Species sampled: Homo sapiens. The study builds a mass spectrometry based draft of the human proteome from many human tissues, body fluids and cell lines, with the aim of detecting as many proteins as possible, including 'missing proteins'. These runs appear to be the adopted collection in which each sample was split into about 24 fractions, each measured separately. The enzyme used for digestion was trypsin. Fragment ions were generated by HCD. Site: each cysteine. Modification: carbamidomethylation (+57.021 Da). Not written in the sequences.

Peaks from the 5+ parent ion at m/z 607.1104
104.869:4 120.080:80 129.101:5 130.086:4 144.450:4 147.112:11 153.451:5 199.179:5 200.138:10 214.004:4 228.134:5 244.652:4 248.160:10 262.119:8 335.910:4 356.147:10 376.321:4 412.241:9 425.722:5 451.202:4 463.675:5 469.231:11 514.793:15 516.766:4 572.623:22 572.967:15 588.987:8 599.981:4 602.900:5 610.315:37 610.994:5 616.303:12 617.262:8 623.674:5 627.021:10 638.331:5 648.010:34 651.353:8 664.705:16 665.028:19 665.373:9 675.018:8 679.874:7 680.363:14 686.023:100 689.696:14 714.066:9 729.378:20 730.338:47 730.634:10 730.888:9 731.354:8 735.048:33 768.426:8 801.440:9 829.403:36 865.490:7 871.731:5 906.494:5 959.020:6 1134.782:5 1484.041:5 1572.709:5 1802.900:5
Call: IPEEFNVFNLIQEM[Oxidation]RTQRHSAVQTK (confidence 0.90)
Elemental formula: C132H211N39O41S | Calculated mass: 3030.5345 Da | Intensity explained: 57% | Bond coverage: 10 of 24 | From protein: Tyrosine-protein phosphatase non-receptor type 12 (PTPN12, Q05209) | Stretches of unproven order: I1-E4, Q12-Q23
Fragment assignments:
imm. F 120.080
y1-H2O 129.101
y1-NH3 130.086
y1 147.112
int(NL-CO) 200.138
int(NL) 228.134
y2 248.160
int(FN) 262.119
int(PEE) 356.147
b4 469.231
y14^3 572.623
y15^3 610.315
b5 616.303
y16^3 648.010
y17^3 686.023
b6 730.338
y18^3 735.048
b7 829.403